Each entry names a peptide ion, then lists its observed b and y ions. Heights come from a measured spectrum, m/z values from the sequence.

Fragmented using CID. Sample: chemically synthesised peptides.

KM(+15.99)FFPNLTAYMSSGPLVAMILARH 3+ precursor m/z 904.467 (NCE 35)
1. 276.1376:8 b2
2. 305.1952:2 y5^2
3. 312.1779:49 y2
4. 334.1673:7 b5^2
5. 383.2150:144 y3
6. 391.1887:33 b6^2
7. 406.2340:40 y7^2
8. 423.2061:46 b3
9. 447.7307:33 b7^2
10. 496.2990:201 y4
11. 498.2546:43 b8^2
12. 512.3102:30 y9^2
13. 560.8366:228 y10^2
14. 570.2745:238 b4
15. 589.3474:110 y11^2
16. 609.3831:256 y5
17. 615.3048:95 b10^2
18. 632.8633:149 y12^2
19. 667.3272:57 b5
20. 676.3794:137 y13^2
21. 680.8251:82 b11^2
22. 724.3411:71 b12^2
23. 740.4236:420 y6
24. 741.8996:222 y14^2
25. 781.3702:96 b6
26. 796.3678:79 b14^2
27. 811.4607:880 y7
28. 823.4313:235 y15^2
29. 844.8942:166 b15^2
30. 858.9498:206 y16^2
31. 909.4737:52 y17^2
32. 910.5291:206 y8
33. 950.9705:75 b17^2
34. 986.4890:132 b18^2
35. 995.5019:101 b8
36. 1023.0372:172 y19^2
37. 1023.6132:112 y9
38. 1052.0093:64 b19^2
39. 1066.5391:210 b9
40. 1071.5636:999 y20^2
41. 1108.5513:135 b20^2
42. 1120.6659:519 y10
43. 1145.0978:208 y21^2
44. 1165.0933:25 b21^2
45. 1177.6874:309 y11
46. 1200.6118:79 b22^2
47. 1218.6320:348 y22^2
48. 1229.6023:143 b10
49. 1264.7195:212 y12
50. 1278.6624:895 b23^2
51. 1292.1497:580 y23^2
52. 1351.7515:272 y13
53. 1360.6428:62 b11
54. 1447.6748:47 b12
55. 1482.7920:76 y14
56. 1534.7069:53 b13
57. 1591.7284:85 b14
58. 1645.8552:24 y15
59. 1801.8652:7 b16
60. 1900.9336:2 b17
61. 1931.0242:2 y18

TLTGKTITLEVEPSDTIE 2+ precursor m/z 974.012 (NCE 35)
1. 316.1867:4 b3
2. 362.1922:6 y3
3. 373.2082:5 b4
4. 465.2870:1 b9^2
5. 477.2191:10 y4
6. 501.3031:47 b5
7. 564.2512:6 y5
8. 579.3425:18 b11^2
9. 602.3508:33 b6
10. 661.3039:910 y6
11. 692.3901:5 b13^2
12. 715.4349:197 b7
13. 735.9061:7 b14^2
14. 790.3465:396 y7
15. 793.4196:29 b15^2
16. 816.4224:117 y15^2
17. 816.4825:117 b8
18. 843.9434:79 b16^2
19. 866.9462:102 y16^2
20. 889.4149:140 y8
21. 900.4855:184 b17^2
22. 923.4882:3 y17^2
23. 929.5666:582 b9
24. 1018.4575:370 y9
25. 1058.6093:200 b10
26. 1131.5416:110 y10
27. 1157.6776:618 b11
28. 1232.5892:152 y11
29. 1286.7202:999 b12
30. 1345.6733:15 y12
31. 1383.7729:11 b13
32. 1446.7209:16 y13
33. 1470.8051:15 b14
34. 1574.8159:4 y14
35. 1585.8319:30 b15
36. 1631.8374:12 y15
37. 1686.8796:19 b16
38. 1732.8851:5 y16
39. 1799.9637:1 b17

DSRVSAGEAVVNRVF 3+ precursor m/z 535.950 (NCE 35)
1. 166.0863:70 y1
2. 180.0873:1 b3^2
3. 203.0663:1 b2
4. 211.1315:4 y3^2
5. 229.6215:5 b4^2
6. 265.1547:19 y2
7. 268.1530:2 y4^2
8. 273.1375:1 b5^2
9. 308.6561:5 b6^2
10. 337.1668:3 b7^2
11. 359.1674:4 b3
12. 401.6881:23 b8^2
13. 402.7400:23 y7^2
14. 421.2558:33 y3
15. 458.2358:11 b4
16. 467.2613:6 y8^2
17. 486.7409:408 b10^2
18. 495.7720:8 y9^2
19. 531.2905:1 y10^2
20. 535.2987:1 y4
21. 536.2751:3 b11^2
22. 545.2678:4 b5
23. 593.2966:25 b12^2
24. 616.3049:21 b6
25. 624.3408:13 y12^2
26. 634.3671:259 y5
27. 671.3471:155 b13^2
28. 673.3264:11 b7
29. 702.3913:3 y13^2
30. 720.8813:999 b14^2
31. 733.4355:42 y6
32. 802.3690:26 b8
33. 804.4727:11 y7
34. 873.4061:89 b9
35. 933.5153:1 y8
36. 972.4745:39 b10
37. 990.5367:1 y9
38. 1061.5739:1 y10
39. 1071.5430:1 b11
40. 1148.6058:1 y11
41. 1185.5858:1 b12

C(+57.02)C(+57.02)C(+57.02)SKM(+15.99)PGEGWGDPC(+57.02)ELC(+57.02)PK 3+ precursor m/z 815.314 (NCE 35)
1. 244.1656:64 y2
2. 259.1438:33 y4^2
3. 321.0686:99 b2
4. 404.1962:137 y3
5. 422.1345:49 b6^2
6. 452.2068:455 y7^2
7. 481.0992:104 b3
8. 499.1716:98 b8^2
9. 509.7202:82 y8^2
10. 517.2803:352 y4
11. 538.2310:28 y9^2
12. 563.6929:268 b9^2
13. 568.1312:117 b4
14. 592.2036:160 b10^2
15. 631.2706:163 y10^2
16. 646.3229:83 y5
17. 659.7814:354 y11^2
18. 685.2432:440 b11^2
19. 696.2262:195 b5
20. 713.7540:67 b12^2
21. 724.3027:96 y12^2
22. 771.2675:972 b13^2
23. 801.3398:553 y14^2
24. 819.7938:9 b14^2
25. 843.2616:240 b6
26. 874.8575:52 y15^2
27. 903.4063:999 y7
28. 938.9050:78 y16^2
29. 940.3144:26 b7
30. 964.3304:74 b16^2
31. 982.4210:59 y17^2
32. 997.3358:36 b8
33. 1018.4332:233 y8
34. 1020.8725:135 b17^2
35. 1075.4547:760 y9
36. 1100.8878:24 b18^2
37. 1126.3784:128 b9
38. 1149.4142:14 b19^2
39. 1183.3999:85 b10
40. 1261.5341:78 y10
41. 1318.5554:178 y11
42. 1369.4792:22 b11
43. 1426.5007:8 b12
44. 1447.5980:31 y12
45. 1504.6195:8 y13
46. 1541.5276:53 b13
47. 1601.6722:5 y14

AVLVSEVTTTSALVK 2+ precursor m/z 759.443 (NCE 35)
1. 246.1812:99 y2
2. 284.1969:129 b3
3. 359.2653:141 y3
4. 360.2185:14 y7^2
5. 383.2653:206 b4
6. 430.3024:334 y4
7. 470.2973:71 b5
8. 517.3344:441 y5
9. 568.3139:9 y11^2
10. 599.3399:301 b6
11. 618.3821:448 y6
12. 674.3901:313 y13^2
13. 698.4083:553 b7
14. 719.4298:579 y7
15. 799.4560:303 b8
16. 820.4775:999 y8
17. 900.5037:103 b9
18. 919.5459:559 y9
19. 1001.5513:130 b10
20. 1048.5885:280 y10
21. 1088.5834:82 b11
22. 1135.6205:999 y11
23. 1159.6205:56 b12
24. 1234.6890:258 y12
25. 1272.7046:350 b13
26. 1347.7729:41 y13
27. 1371.7729:504 b14

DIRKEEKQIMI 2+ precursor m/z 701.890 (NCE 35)
1. 229.1183:20 b2
2. 263.1424:15 y2
3. 376.2264:17 y3
4. 381.2149:8 y6^2
5. 385.2194:44 b3
6. 386.2034:27 b6^2
7. 445.7362:6 y7^2
8. 450.2509:25 b7^2
9. 504.2850:56 y4
10. 513.3143:196 b4
11. 514.2802:99 b8^2
12. 570.8222:625 b9^2
13. 632.3800:87 y5
14. 636.3425:991 b10^2
15. 642.3569:91 b5
16. 644.3763:999 y10^2
17. 761.4226:62 y6
18. 771.3995:75 b6
19. 899.4945:104 b7
20. 1018.5601:39 y8
21. 1027.5531:69 b8
22. 1140.6372:50 b9
23. 1174.6613:13 y9
24. 1271.6776:5 b10